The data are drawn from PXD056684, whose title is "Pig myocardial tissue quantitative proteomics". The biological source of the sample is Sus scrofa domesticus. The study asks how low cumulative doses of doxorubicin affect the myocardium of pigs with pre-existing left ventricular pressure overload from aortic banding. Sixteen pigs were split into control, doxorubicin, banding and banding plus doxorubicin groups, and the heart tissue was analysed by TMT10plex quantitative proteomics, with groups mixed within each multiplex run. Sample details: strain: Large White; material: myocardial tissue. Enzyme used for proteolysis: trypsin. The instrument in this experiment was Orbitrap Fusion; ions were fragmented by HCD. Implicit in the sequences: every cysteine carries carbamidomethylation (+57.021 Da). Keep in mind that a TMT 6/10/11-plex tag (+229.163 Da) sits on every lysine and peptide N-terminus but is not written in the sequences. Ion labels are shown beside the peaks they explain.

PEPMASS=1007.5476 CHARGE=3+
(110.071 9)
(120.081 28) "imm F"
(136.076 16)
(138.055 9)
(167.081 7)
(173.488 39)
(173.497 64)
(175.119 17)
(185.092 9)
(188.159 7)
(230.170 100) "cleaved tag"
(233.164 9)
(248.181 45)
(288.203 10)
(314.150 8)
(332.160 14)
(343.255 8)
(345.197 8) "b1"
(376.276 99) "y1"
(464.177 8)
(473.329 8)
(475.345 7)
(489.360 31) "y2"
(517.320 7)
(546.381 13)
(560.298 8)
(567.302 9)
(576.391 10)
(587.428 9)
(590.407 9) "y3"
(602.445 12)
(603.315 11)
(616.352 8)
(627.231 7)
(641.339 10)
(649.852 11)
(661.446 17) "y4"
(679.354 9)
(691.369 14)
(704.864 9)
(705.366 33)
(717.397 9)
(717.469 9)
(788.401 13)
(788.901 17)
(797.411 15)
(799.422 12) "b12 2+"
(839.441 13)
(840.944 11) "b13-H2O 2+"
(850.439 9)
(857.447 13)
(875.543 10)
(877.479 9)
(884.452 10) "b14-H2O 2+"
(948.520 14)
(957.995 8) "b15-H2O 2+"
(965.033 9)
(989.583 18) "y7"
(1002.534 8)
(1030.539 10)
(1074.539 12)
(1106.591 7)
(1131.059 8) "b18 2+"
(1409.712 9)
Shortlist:
  DGVLLRDDENLQTSFVDNVATLK (90%)
Monoisotopic mass: 3019.6232 Da
Matched intensity: 35%
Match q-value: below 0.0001
Residues the ladder does not order: G2-Q12, T13-V16, D17-N18